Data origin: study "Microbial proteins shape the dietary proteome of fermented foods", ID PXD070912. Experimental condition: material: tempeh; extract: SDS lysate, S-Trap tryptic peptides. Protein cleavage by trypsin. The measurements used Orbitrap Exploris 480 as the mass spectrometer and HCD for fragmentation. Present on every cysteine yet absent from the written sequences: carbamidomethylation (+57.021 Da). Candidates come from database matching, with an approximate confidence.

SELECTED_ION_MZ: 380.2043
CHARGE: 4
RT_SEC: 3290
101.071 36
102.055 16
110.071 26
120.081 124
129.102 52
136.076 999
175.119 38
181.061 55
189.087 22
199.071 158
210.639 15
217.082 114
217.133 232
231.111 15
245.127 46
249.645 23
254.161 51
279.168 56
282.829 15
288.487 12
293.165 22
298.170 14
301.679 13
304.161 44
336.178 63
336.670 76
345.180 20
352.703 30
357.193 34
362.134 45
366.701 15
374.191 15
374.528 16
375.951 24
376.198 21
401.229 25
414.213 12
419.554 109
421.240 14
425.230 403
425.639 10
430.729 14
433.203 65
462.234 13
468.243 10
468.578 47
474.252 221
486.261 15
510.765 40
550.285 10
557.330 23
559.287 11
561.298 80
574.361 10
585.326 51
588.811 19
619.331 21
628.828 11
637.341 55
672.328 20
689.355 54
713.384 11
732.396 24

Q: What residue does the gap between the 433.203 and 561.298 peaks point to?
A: Gap 128.095: lysine (K), residue mass 128.095.

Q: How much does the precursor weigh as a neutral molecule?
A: Result 1516.788 Da; calc: (m/z − 1.00728) × 4.

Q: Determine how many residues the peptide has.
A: It has 12 residues.

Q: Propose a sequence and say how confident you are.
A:
  PFPRPPHQKEER	very high, 99%

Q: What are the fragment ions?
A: 101.071: immonium Q; 102.055: immonium E; 110.071: immonium H; 120.081: immonium F; 175.119: y1; 217.133: a2; 245.127: b2; 249.645: b4^2+; 254.161: internal PR; 298.170: b5^2+; 304.161: y2; 336.178: y5-H2O^2+; 336.670: y5-NH3^2+; 345.180: y5^2+; 375.951: prec-NH3^4+; 376.198: prec-NH3^4+ isotope; 401.229: internal FPR; 425.230: y10^3+; 433.203: y3; 462.234: y7^2+; 474.252: y11^3+; 510.765: y8^2+; 561.298: y4; 585.326: internal PRPPH; 588.811: y9^2+; 628.828: y10-NH3^2+; 637.341: y10^2+; 672.328: y5-NH3; 689.355: y5; 713.384: internal PRPPHQ

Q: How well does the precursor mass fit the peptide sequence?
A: The expected m/z is 380.2048, making the error -1.2 ppm.

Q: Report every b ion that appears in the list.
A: b2, b4 and b5.